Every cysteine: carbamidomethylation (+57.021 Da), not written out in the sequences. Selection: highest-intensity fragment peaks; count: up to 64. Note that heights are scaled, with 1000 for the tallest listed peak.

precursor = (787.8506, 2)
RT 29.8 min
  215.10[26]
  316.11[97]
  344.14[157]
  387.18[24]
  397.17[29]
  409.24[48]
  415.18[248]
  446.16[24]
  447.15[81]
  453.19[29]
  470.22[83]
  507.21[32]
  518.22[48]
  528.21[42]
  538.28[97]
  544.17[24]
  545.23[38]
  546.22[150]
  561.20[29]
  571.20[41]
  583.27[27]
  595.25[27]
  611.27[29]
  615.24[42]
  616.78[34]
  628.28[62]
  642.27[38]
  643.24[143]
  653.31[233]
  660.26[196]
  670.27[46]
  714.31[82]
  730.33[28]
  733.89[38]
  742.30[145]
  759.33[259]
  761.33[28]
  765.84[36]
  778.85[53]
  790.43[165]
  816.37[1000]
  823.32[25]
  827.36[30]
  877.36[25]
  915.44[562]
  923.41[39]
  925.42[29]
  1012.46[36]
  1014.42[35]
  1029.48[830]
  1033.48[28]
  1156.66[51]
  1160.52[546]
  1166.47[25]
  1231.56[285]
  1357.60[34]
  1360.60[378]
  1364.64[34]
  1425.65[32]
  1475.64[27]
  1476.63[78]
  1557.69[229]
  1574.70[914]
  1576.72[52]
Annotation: 409.24 y3 +YVK, 538.28 y4 +E, 653.31 y5 +D, 816.37 y6 +Y, 915.44 y7 +V, 1029.48 y8 +N, 1160.52 y9 +M, 1231.56 y10 +A, 1360.60 y11 +E, 1475.64 y12 +D, 215.10 b2 +VD, 344.14 b3 +E, 415.18 b4 +A, 546.22 b5 +M, 660.26 b6 +N, 759.33 b7 +V, 1012.46 y8-NH3, 397.17 b4-H2O, 528.21 b5-H2O, 643.24 b6-NH3, 742.30 b7-NH3, 778.85 parent-H2O 2+, 1574.70 parent, 316.11 internal DEA, 447.15 internal DEAM, 571.20 internal YDEY
Putative peptide: VDEAMNVYDEYVK
Reliability: 99%
Runners-up: none in contention
Chemical formula: C69H103N15O25S
Precursor mass error: -6.6 ppm
Explained intensity: 79%
Bonds covered: 10 of 12
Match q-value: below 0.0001
Species: Periconia digitata

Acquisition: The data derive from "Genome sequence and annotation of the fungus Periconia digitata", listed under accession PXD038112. The sample derives from Periconia digitata. Sample conditions: strain: Y3 (CNCM I-4278); material: mycelium. Protein cleavage by trypsin. Spectra were acquired on timsTOF Pro.